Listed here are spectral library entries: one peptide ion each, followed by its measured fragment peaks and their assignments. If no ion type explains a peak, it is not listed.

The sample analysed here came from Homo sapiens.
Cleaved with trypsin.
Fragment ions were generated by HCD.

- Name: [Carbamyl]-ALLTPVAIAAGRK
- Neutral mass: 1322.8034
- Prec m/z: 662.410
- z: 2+
      m/z Rel. Int.     label
-----------------------------
 882.5533       999        y9
 228.1346       735        b2
 341.2183       421        b3
 983.6027       409       y10
 442.2650       193        b4
 686.4326       142        y7
 502.3112       115        y5
 129.1028       108    y1-H2O
 147.1132       106        y1
 615.3984       102        y6
 328.2232        86 LLT internal
 200.1400        50        a2
1097.6854        45   y11 M+1
 268.1663        35 PVA internal
 785.5017        34        y8
 313.2235        34        a3
1096.6893        33       y11
 115.0509        28        b1
 431.2752        27        y4
 310.2116        26 LLT-H2O internal
 130.0871        21    y1-NH3
$$$$
P(correct): 0.99

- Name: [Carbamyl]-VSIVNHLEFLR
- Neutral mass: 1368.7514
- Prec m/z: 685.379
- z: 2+
      m/z Rel. Int.     label
-----------------------------
 928.4964       999        y7
1027.5645       854        y8
 614.3442       583     y10++
 677.3893       534        y5
 814.4544       459        y6
 325.1860       448    b3-H2O
 343.1967       387        b3
 230.1128       373        b2
 676.8696       304 prec-NH3++
 514.2866       292      y8++
 564.3124       290        y4
 570.8281       223      y9++
 464.7525       198      y7++
 435.2692       196        y3
1227.6848       145       y10
 407.7315       136      y6++
 605.8323       123 y10-NH3++
 442.2655       115        b4
 212.1023       100    b2-H2O
1140.6445       100        y9
 315.2013        97        a3
 911.4701        96    y7-NH3
 282.1808        94 SIV-H2O internal
1010.5407        82    y8-NH3
 300.1909        80 SIV internal
 505.7760        79  y8-NH3++
 693.3649        71        b6
 935.4964        69        b8
 288.2000        64        y2
 605.3403        51 y10-H2O++
 806.4413        50        b7
1195.6373        44       b10
 456.2346        42  y7-NH3++
1082.5660        42        b9
 562.3133        41  y9-NH3++
1210.6576        32   y10-NH3
$$$$
P(correct): 0.99